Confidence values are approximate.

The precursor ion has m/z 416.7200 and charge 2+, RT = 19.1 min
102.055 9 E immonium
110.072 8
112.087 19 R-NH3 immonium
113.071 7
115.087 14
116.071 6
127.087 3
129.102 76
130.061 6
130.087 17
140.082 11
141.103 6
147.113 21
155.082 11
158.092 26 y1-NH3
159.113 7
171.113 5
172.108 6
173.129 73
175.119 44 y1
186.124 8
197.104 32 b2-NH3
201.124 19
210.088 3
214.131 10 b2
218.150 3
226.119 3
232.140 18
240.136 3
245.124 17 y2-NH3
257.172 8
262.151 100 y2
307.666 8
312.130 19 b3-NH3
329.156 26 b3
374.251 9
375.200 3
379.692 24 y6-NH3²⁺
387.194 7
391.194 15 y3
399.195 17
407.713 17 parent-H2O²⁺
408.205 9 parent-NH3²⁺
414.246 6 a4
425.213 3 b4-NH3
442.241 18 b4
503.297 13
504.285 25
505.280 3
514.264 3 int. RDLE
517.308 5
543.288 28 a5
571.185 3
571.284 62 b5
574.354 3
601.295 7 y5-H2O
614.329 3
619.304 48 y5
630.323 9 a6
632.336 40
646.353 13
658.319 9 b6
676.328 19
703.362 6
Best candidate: GRDLESR - high, 90%
Monoisotopic mass: 831.4199 Da; Precursor error: +6.7 ppm; Intensity explained: 52%; Backbone bonds with an ion: 5 of 6; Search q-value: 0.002; From protein: BRO1 domain-containing protein BROX (BROX, Q5VW32); Position in protein: 172-178; Stretches of unproven order: G1-R2

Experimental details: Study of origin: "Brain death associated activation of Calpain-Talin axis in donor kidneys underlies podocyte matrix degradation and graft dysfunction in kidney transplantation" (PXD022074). The sample was sourced from Homo sapiens. The sample: run type: fraction series; material: kidney cortex biopsy, pooled; fraction: gel slice 15. Proteolysis was carried out with trypsin. Instrument: Q Exactive HF.